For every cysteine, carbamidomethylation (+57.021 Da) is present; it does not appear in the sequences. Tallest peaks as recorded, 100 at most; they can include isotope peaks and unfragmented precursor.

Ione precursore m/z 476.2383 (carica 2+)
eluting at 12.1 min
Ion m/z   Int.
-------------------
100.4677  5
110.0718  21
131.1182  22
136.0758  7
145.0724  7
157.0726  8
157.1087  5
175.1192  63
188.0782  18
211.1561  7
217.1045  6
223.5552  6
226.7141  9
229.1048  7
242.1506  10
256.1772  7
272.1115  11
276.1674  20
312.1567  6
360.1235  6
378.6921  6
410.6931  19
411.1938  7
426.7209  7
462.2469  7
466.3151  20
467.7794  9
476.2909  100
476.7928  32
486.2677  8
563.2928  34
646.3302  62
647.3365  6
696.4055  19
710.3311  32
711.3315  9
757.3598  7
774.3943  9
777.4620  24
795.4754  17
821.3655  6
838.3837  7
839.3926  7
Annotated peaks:
- y1, 175.1192
- y5-CH4SO, 646.3302
- y4, 563.2928
- y5, 710.3311
- y2, 276.1674
- y6-H2O++, 410.6931
- b2, 242.1506
- y5 13C, 711.3315
- y6-CH4SO, 774.3943
- y3, 462.2469
- y6-H2O++ 13C, 411.1938
- y6, 838.3837
- y6 13C, 839.3926
- y6-NH3, 821.3655
- y5-CH4SO 13C, 647.3365
- y1-H2O, 157.1087
Ranked matches:
#1 IQM(+15.99)TWTR - 99%
Theoretical neutral mass: 950.4644 Da
Matched intensity: 43%
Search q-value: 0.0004
From protein: Solute carrier family 12 member 4 (Slc12a4, Q9JIS8)
Residues the ladder does not order: none

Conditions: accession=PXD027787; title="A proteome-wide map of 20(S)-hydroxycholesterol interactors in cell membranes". Organism: Mus musculus. Biotinylated probe pulldowns from NIH3T3 cell lysates; on-bead reduction, alkylation and trypsin digestion; C18 stage-tip desalting; TMT6/TMT10 labelling or label-free; Orbitrap Eclipse with real-time search and Q Exactive HF. Conditions of this sample: strain: NIH3T3; material: cell lysate; extract: biotinylated 20(S)-hydroxycholesterol probe pulldown. Proteins were cut into peptides with trypsin. How were the ions fragmented? By HCD.